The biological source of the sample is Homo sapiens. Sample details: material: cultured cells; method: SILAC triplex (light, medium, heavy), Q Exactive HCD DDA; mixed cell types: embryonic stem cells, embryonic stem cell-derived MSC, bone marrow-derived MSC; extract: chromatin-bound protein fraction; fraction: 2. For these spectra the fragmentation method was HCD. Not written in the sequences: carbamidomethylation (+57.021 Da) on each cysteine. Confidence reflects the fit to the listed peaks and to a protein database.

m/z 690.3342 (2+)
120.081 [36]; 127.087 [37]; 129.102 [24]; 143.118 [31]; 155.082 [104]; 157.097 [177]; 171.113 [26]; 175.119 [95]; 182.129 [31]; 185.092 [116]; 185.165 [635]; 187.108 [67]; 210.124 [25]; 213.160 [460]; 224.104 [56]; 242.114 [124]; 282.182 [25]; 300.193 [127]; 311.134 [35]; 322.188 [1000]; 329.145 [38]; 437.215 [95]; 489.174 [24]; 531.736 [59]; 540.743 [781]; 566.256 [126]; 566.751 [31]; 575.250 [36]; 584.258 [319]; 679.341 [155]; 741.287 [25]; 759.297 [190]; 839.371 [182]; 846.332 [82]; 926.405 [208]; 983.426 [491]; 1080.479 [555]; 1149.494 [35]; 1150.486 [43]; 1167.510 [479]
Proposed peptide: LVSPGSCLEDFR
Confidence in the match: very high, 99%
Mods: only the fixed ones | Elemental formula: C59H94N16O20S | Precursor error: -0.9 ppm | Matched intensity: 93% | Bond coverage: 10 of 11 | Measured neutral mass: 1378.654 Da
Fragment ions:
| m/z | ion |
|---|---|
| 120.081 | immonium F |
| 127.087 | int. PG-CO |
| 155.082 | int. PG |
| 157.097 | int. SP-CO |
| 175.119 | y1 |
| 185.092 | int. SP |
| 185.165 | a2 |
| 187.108 | int. VS |
| 213.160 | b2 |
| 224.104 | int. SPG-H2O |
| 242.114 | int. SPG |
| 282.182 | b3-H2O |
| 300.193 | b3 |
| 322.188 | y2 |
| 329.145 | int. SPGS |
| 437.215 | y3 |
| 531.736 | y9-H2O++ |
| 540.743 | y9++ |
| 566.256 | y4 |
| 575.250 | y10-H2O++ |
| 584.258 | y10++ |
| 679.341 | y5 |
| 839.371 | y6 |
| 926.405 | y7 |
| 983.426 | y8 |
| 1080.479 | y9 |
| 1149.494 | y10-H2O |
| 1150.486 | y10-NH3 |
| 1167.510 | y10 |